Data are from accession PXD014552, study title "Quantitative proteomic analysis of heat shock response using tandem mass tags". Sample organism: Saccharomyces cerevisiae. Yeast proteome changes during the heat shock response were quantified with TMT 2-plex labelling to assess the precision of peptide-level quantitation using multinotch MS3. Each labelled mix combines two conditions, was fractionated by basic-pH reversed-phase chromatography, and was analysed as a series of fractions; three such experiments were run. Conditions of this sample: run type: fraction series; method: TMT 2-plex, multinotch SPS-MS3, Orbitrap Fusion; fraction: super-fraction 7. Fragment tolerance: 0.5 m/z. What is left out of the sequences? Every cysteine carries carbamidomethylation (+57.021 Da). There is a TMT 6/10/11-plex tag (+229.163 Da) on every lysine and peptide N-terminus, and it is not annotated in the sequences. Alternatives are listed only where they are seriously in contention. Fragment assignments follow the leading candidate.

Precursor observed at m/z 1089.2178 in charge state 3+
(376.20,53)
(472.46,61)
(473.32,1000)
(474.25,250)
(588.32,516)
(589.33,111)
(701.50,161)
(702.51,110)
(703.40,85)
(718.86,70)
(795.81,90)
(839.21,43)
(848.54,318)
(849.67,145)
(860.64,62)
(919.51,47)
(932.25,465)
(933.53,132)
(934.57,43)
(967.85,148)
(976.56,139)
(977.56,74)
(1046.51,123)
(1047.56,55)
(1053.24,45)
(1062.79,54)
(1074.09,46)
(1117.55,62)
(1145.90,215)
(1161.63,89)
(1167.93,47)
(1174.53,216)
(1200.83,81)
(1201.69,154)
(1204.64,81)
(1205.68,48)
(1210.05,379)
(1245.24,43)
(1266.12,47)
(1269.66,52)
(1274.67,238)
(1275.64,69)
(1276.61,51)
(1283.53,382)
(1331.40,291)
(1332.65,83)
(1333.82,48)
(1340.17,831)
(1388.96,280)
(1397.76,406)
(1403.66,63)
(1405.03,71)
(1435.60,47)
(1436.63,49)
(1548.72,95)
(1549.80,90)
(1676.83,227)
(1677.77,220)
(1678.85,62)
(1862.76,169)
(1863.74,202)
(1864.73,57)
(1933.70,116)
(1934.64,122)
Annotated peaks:
m/z 376.20: y1 +K
m/z 473.32: y2 +P
m/z 588.32: y3 +D
m/z 701.50: y4 +I
m/z 848.54: y5 +F
m/z 919.51: y6 +A
m/z 976.56: y7 +G
m/z 1204.64: y9 +NN
m/z 1403.66: y11 +AQ
m/z 795.81: y12++ +W
m/z 1053.24: y16++
m/z 933.53: b6
m/z 1046.51: b7 +L
m/z 1161.63: b8 +D
m/z 1275.64: b9 +N
m/z 1435.60: b10 +C
m/z 1548.72: b11 +L
m/z 1676.83: b12 +Q
m/z 1862.76: b13 +W
m/z 932.25: b13++
m/z 967.85: b14++ +A
m/z 1145.90: b17++ +QNN
m/z 1174.53: b18++ +G
m/z 1210.05: b19++ +A
m/z 1283.53: b20++ +F
m/z 1200.83: b19-H2O++
m/z 1436.63: b23-H2O++
m/z 589.33: y3 13C
m/z 849.67: y5 13C
m/z 934.57: b6 13C
m/z 977.56: y7 13C
m/z 1047.56: b7 13C
m/z 1205.68: y9 13C
m/z 1276.61: b9 13C
m/z 1549.80: b11 13C
m/z 1677.77: b12 13C
m/z 1863.74: b13 13C
Proposed peptide: MITQTELDNCLQWAQNNGAFIDPK, probability 0.99
PTMs: only the fixed ones; Formula: C137[13C]8H227N35[15N]2O44S2; Precursor error: +0.1 ppm; Explained intensity: 63%; Backbone bonds with an ion: 17 of 23; From protein: Protein-lysine N-methyltransferase EFM1 (EFM1, P38732); Protein positions: 1-24; Observed mass: 3264.632 Da